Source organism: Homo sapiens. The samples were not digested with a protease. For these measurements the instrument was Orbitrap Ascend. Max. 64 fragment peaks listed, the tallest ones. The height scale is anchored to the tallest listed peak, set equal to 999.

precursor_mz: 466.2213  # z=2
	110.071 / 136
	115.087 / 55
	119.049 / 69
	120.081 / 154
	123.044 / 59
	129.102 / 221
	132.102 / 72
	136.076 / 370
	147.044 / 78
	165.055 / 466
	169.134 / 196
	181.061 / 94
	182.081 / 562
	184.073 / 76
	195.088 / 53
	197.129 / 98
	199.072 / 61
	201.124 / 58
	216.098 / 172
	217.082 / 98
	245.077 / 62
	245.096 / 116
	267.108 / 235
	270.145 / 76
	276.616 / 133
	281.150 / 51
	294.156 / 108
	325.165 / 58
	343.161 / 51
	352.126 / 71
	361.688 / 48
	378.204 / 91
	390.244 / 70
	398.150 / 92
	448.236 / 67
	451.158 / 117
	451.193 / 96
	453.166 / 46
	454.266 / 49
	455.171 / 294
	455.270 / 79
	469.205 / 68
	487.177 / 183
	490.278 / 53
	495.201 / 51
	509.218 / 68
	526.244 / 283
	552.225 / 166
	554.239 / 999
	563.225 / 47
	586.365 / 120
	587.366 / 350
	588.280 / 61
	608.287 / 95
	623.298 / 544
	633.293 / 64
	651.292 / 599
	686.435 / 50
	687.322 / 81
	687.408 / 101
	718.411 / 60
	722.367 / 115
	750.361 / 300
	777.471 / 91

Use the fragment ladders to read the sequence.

Charge 2+ and m/z 466.2213 put the neutral mass of the precursor at 930.428 Da.

y series, read from the C-terminus, beginning at water plus a proton (19.018):
y1 182.081: +163.063 = Y
y2 281.150: +99.069 = V
y3 378.204: +97.054 = P
From the last y ion to the whole peptide (MH+): 553.23 = residues left unassigned

The b ions, taken from the N-terminus, build up from a proton (1.007):
b(n) 398.150: +397.143 = residues left unassigned
b(n) 455.171: +57.021 = G
b(n) 554.239: +99.068 = V
b(n) 651.292: +97.053 = P
b(n) 750.361: +99.069 = V
Last b ion to MH+ minus water: 163.06 = Y

Result: (397.143 Da)GVPVY, incomplete where a mass is shown.

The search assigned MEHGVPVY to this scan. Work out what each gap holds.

MEH weighs 397.142, for the gap of 397.143.
Total: 930.427 Da calculated, 930.428 Da from the precursor.

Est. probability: 0.99
Assigned peaks: 110.071 is immonium H, 136.076 is immonium Y, 182.081 is y1, 281.150 is y2, 294.156 is int(HGV), 378.204 is y3, 398.150 is b3, 455.171 is b4, 526.244 is a5, 554.239 is b5, 623.298 is a6, 651.292 is b6, 722.367 is a7, 750.361 is b7